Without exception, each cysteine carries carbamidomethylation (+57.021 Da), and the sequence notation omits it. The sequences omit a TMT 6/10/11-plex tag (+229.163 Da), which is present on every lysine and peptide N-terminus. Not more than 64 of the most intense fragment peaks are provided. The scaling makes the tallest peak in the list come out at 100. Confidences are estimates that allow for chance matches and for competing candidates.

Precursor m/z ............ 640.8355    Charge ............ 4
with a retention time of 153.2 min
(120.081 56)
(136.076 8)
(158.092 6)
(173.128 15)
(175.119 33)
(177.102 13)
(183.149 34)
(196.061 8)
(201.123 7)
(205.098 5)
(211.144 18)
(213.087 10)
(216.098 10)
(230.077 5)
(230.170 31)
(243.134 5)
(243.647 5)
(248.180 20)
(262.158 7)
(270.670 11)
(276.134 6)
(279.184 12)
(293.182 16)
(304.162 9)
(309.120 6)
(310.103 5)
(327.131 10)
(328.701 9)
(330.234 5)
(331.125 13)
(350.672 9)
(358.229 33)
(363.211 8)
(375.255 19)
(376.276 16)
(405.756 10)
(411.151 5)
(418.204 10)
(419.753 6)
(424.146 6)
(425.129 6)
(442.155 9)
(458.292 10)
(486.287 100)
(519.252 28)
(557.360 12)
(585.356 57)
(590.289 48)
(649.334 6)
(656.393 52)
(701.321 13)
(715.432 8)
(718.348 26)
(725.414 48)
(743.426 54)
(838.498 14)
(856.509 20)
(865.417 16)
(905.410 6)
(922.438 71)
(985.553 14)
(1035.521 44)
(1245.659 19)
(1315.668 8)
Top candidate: QQVASLETNDPILGFQATNER - 99%
Molecular formula: C107[13C]4H179N30[15N]O38; Share of listed intensity explained: 84%; Bonds covered: 17 of 20; Protein: NudC domain-containing protein 1 (NUDCD1, Q96RS6); Neutral mass: 2559.313 Da; Order taken from the database: T8-D10, P11-I12
Annotation:
- y1, 175.119
- y2, 304.162
- y3, 418.204
- y4, 519.252
- y5, 590.289
- y6, 718.348
- y7, 865.417
- y8, 922.438
- y9, 1035.521
- y11, 1245.659
- b1, 358.229
- b2, 486.287
- b3, 585.356
- b4, 656.393
- b5, 743.426
- b6, 856.509
- b7, 985.553
- b10, 1315.668
- y1-NH3, 158.092
- y6-NH3, 701.321
- y6-H2O²⁺, 350.672
- y8-NH3, 905.410
- b5-H2O, 725.414
- b6-H2O, 838.498
- a1, 330.234
- a2, 458.292
- a3, 557.360
- a5, 715.432
- internal SL-CO, 173.128
- internal GF-CO, 177.102
- internal PI-CO, 183.149
- internal SL, 201.123
- internal GF, 205.098
- internal PI, 211.144
- internal DP, 213.087
- internal TN, 216.098
- internal ND, 230.077
- internal LE, 243.134
- internal FQ, 276.134
- internal NDP, 327.131
- internal TND, 331.125
- imm(F), 120.081
- tag ion, 230.170

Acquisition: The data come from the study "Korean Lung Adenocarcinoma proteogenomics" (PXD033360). Sample source (organism): Homo sapiens. The sample: material: lung tissue; clinical group: never-smoker lung adenocarcinoma without EGFR or ALK alteration; extract: tryptic peptides, high-pH reversed-phase fraction, global proteome; fraction: 5. Peptides were generated by digestion with trypsin. The peptide ions were fragmented by HCD; the mass spectrometer was Q Exactive.